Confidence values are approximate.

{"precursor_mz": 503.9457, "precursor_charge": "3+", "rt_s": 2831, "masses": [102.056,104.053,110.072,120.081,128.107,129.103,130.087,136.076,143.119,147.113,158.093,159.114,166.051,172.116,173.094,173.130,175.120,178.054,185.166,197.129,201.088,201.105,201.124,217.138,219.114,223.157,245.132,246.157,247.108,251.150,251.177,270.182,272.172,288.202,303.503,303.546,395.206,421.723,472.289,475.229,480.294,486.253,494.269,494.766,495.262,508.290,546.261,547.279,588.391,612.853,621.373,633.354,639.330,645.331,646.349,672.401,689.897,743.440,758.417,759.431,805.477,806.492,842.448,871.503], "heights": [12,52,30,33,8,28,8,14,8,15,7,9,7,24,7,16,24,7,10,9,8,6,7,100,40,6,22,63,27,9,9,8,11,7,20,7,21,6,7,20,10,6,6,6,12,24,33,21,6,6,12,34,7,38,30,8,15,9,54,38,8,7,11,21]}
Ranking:
1. MLTGVHIIVAGGDAR | 0.99
Theoretical neutral mass: 1508.8133 Da | Error: +1.3 ppm | Bond coverage: 9 of 14 | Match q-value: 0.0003 | Order taken from the database: T3-H6, G11-D13
Interpreted peaks:
  175.120 y_1+
  246.157 y_2+
  475.229 y_5+
  546.261 y_6+
  645.331 y_7+
  758.417 y_8+
  871.503 y_9+
  633.354 y_13++
  689.897 y_14++
  245.132 b_2+
  639.330 b_6+
  158.093 y_1-NH3+
  217.138 a_2+
  223.157 internal-HI-CO
  251.150 internal-HI
  395.206 internal-TGVH
  104.053 imm. M
  110.072 imm. H

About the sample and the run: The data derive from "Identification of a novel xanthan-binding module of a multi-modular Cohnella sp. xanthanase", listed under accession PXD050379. The analysed material came from Cohnella sp. The sample: strain: 56 VKM B-36720; genome: JAZDQE000000000; material: culture supernatant (secretome); extract: in-gel tryptic digest. Protein digestion was performed with trypsin. Instrument and fragmentation method: Q Exactive HF, HCD.